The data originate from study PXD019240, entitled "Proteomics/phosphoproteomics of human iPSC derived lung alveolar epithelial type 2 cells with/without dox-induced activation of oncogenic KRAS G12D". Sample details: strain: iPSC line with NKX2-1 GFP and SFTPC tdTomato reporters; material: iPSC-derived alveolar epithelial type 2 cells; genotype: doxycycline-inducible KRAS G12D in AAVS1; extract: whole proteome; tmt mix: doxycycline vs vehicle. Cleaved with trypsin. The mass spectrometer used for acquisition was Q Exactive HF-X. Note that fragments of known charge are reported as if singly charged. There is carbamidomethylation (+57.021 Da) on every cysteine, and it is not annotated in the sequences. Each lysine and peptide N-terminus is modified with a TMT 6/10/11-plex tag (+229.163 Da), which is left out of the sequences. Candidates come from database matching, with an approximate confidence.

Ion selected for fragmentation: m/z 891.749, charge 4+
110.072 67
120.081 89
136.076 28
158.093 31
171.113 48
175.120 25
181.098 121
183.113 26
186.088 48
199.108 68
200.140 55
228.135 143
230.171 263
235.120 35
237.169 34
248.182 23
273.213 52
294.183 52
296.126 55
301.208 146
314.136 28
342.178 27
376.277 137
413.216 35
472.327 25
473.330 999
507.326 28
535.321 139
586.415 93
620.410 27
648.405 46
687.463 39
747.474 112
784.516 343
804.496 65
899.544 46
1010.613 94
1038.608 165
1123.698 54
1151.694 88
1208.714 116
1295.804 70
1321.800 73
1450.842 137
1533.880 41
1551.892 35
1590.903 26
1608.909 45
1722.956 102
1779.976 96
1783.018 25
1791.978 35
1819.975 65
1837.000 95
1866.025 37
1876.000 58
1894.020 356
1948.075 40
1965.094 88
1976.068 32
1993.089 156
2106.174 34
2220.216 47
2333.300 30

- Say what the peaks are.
  y1 +K (376.277); y2 +P (473.330); y2^2+ (237.169); y3 +L (586.415); y4 +T (687.463); y5 +P (784.516); y6 +D (899.544); b1 +A (301.208); b3 +PH (535.321); b4 +L (648.405); b5 +V (747.474); b6 +G (804.496); b8 +PH (1038.608); b9 +L (1151.694); b10 +G (1208.714); b11 +L (1321.800); b12 +E (1450.842); b13 +T (1551.892); b14 +G (1608.909); b15 +N (1722.956); b16 +G (1779.976); b17 +G (1837.000); b18 +G (1894.020); b19 +V (1993.089); b20 +I (2106.174); b21 +N (2220.216); b22 +L (2333.300); b13-H2O (1533.880); b14-H2O (1590.903); b17-NH3 (1819.975); b18-H2O (1876.000); b19-NH3 (1976.068); a1 (273.213); a3 (507.326); a4 (620.410); a8 (1010.613); a9 (1123.698); a18 (1866.025); a19 (1965.094); internal NA-CO (158.093); internal LG (171.113); internal PT-H2O (181.098); internal NA (186.088); internal PT (199.108); internal IN-CO (200.140); internal IN (228.135); internal PH (235.120); internal DPT-H2O (296.126); internal DPT (314.136); internal NLN (342.178); internal NLNA (413.216); imm. H (110.072); imm. F (120.081); whole tag (230.171)

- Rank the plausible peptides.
  * APHLVGPHLGLETGNGGGVINLNAFDPTLPK (99%)